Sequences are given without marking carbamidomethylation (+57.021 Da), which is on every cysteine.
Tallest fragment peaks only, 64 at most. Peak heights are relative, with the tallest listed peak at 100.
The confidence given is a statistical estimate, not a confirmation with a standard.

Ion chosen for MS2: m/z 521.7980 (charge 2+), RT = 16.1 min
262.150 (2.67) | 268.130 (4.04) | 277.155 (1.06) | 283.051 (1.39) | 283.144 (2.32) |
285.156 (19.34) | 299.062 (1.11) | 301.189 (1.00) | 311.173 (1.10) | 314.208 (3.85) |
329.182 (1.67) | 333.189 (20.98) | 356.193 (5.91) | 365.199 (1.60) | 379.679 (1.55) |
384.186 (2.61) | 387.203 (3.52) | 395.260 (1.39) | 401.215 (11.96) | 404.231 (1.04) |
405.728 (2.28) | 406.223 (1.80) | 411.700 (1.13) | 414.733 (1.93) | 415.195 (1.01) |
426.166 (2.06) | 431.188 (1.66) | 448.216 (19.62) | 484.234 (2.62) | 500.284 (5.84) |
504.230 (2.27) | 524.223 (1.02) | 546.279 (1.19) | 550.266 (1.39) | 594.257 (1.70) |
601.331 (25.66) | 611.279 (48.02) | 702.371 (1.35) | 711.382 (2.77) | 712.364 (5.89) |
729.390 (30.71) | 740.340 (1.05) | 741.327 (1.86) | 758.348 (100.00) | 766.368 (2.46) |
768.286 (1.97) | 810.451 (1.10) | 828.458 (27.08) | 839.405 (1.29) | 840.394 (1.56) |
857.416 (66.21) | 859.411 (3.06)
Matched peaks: y3 at 401.215 | y4 at 500.284 | y5 at 601.331 | y6 at 729.390 | y6++ at 365.199 | y7 at 828.458 | y7++ at 414.733 | b3 at 314.208 | y3-NH3 at 384.186 | y6-H2O at 711.382 | y6-NH3 at 712.364 | y6-H2O++ at 356.193 | y7-H2O at 810.451 | y7-H2O++ at 405.728 | y7-NH3++ at 406.223 | internal VQT-H2O at 311.173 | internal VQT at 329.182
Sequences that fit:
* TLVQTVPER [0.99]
Modifications: none | Calculated monoisotopic mass: 1041.5819 Da | Error: -0.4 ppm | Cleavages seen: 5 of 8 | Order not fixed by the main ion series: T1-L2, P7-R9

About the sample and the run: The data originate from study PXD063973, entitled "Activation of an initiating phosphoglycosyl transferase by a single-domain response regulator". Material from Myxococcus xanthus DK 1622 was analysed. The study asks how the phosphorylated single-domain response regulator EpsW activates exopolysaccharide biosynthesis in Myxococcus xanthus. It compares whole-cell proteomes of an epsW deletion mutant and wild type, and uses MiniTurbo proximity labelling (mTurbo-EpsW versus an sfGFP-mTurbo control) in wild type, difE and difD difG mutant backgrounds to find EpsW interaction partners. Recorded for this sample: strain: DK1622 background; material: cells. The peptides result from digestion with trypsin. Spectra from Orbitrap Exploris 480, fragmentation method HCD.